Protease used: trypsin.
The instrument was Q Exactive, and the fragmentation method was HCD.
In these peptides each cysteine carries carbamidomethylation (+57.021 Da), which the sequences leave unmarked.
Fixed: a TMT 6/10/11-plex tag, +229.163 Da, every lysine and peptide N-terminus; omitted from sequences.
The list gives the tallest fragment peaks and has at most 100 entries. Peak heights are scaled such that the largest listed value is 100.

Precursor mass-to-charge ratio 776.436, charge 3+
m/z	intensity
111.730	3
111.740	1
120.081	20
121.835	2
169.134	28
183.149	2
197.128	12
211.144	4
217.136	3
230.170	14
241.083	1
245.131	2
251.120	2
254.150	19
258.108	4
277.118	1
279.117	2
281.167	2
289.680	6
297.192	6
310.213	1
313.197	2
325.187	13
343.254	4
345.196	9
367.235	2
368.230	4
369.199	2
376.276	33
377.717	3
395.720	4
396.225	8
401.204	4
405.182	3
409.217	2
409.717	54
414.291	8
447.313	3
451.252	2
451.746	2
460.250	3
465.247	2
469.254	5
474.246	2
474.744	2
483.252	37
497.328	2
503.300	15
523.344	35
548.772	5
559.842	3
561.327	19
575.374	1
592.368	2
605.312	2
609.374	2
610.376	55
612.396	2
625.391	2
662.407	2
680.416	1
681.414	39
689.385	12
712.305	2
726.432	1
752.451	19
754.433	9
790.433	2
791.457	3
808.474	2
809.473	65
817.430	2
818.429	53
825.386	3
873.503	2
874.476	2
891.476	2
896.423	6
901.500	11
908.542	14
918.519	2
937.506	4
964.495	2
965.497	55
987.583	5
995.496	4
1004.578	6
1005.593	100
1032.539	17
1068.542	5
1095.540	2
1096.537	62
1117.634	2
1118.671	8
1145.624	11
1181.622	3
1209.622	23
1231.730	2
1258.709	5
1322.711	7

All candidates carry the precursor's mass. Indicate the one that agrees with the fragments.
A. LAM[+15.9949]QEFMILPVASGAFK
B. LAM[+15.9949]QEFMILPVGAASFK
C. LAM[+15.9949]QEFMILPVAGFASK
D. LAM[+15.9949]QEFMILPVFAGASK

Pick B, LAM[+15.9949]QEFMILPVGAASFK. Matching b and y ions: 17 for A, 20 for B, 17 for C and 17 for D.

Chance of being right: 99%
Fragment ions: 376.276 y1, 523.344 y2, 610.376 y3, 681.414 y4, 752.451 y5, 809.473 y6, 908.542 y7, 1005.593 y8, 503.300 y8++, 1118.671 y9, 559.842 y9++, 343.254 b1, 414.291 b2, 561.327 b3, 689.385 b4, 818.429 b5, 965.497 b6, 1096.537 b7, 1209.622 b8, 1322.711 b9, 592.368 y3-H2O, 791.457 y6-H2O, 987.583 y8-H2O, 497.328 b3-CH4SO, 625.391 b4-CH4SO, 754.433 b5-CH4SO, 901.500 b6-CH4SO, 1032.539 b7-CH4SO, 1145.624 b8-CH4SO, 1258.709 b9-CH4SO, 790.433 a5, 937.506 a6, 1068.542 a7, 1181.622 a8, 169.134 internal PV-CO, 183.149 internal LP-CO, 197.128 internal PV, 211.144 internal LP, 217.136 internal MI-CO, 245.131 internal MI, 251.120 internal FM-CO, 254.150 internal PVG, 258.108 internal QE, 277.118 internal EF, 279.117 internal FM, 310.213 internal LPV, 325.187 internal PVGA, 367.235 internal LPVG, 396.225 internal PVGAA, 120.081 imm F, 230.170 cleaved tag